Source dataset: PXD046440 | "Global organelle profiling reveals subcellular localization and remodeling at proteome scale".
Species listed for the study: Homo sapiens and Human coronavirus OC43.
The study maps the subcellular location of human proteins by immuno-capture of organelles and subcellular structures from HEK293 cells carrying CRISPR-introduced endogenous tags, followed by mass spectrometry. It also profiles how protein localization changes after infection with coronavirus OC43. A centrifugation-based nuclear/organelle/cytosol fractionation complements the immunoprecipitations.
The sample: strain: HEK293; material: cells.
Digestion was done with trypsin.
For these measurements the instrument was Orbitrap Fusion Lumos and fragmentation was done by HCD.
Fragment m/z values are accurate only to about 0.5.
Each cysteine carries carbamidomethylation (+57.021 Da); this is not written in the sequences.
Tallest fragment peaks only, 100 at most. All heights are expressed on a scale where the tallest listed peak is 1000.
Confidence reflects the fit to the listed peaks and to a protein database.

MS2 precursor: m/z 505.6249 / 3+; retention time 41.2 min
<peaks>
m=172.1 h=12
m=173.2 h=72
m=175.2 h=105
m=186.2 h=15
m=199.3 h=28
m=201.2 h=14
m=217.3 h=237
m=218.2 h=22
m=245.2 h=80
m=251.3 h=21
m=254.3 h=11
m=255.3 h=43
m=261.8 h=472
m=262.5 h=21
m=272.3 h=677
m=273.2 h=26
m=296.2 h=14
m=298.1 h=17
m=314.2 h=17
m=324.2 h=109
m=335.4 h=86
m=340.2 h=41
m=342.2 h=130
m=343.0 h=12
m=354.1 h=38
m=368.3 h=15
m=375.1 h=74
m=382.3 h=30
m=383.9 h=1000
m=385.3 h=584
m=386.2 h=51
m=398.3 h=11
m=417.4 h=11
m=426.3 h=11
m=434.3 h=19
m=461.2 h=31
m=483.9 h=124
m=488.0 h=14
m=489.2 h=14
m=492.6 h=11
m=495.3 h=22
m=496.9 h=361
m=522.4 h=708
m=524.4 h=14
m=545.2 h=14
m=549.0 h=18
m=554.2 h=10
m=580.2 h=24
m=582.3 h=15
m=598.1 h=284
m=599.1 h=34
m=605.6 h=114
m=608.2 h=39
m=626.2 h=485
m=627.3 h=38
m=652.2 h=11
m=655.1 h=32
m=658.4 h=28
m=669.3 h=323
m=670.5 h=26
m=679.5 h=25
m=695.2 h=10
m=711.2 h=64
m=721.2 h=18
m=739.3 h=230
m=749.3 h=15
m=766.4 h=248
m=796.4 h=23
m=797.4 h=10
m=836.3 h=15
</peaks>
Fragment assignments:
245.2  y2-NH3+
261.8  y2+
383.9  b7++
483.9  b9-H2O++
766.4  b7+
Suggested sequence: KIPIISNAM[Oxidation]LVGDK
Conf.: 0.40
Also possible: RDHLLLPAISHNK via the M+1 peak [0.25]